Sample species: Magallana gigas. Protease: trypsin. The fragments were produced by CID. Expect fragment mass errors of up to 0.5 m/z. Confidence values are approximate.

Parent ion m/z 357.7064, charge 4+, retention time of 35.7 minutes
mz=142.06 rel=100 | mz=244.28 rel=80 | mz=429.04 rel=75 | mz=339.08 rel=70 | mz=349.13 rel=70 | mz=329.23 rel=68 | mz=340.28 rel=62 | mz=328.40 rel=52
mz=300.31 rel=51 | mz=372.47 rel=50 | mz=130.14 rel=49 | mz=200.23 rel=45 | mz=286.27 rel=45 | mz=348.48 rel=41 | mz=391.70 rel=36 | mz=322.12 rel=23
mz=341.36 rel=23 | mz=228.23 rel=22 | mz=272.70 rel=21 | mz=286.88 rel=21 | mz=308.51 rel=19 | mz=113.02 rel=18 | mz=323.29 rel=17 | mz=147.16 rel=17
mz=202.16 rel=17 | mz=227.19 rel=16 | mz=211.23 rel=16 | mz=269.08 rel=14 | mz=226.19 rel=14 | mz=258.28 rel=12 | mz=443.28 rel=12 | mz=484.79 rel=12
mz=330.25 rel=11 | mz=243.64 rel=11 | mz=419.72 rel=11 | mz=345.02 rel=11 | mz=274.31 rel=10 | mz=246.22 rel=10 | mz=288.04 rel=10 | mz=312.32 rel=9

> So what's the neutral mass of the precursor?
The expression (m/z − 1.00728) × 4 evaluates to 1426.796 Da.

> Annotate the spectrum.
m/z 372.47: y6²⁺
m/z 429.04: y7²⁺
m/z 443.28: b3
m/z 286.88: b4²⁺

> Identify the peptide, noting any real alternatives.
1) KQWELTPLEKR	0.95

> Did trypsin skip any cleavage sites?
The count is 2, after K1 and K10.

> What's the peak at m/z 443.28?
The m/z 443.28 peak is b3, meaning the first 3 residues (KQW), charge 1+.

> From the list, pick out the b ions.
b3 and b4.

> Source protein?
Multifunctional fusion protein (CGI_10003285, K1RGD1), residues 119 to 129; number of other genes with the same peptide: 1.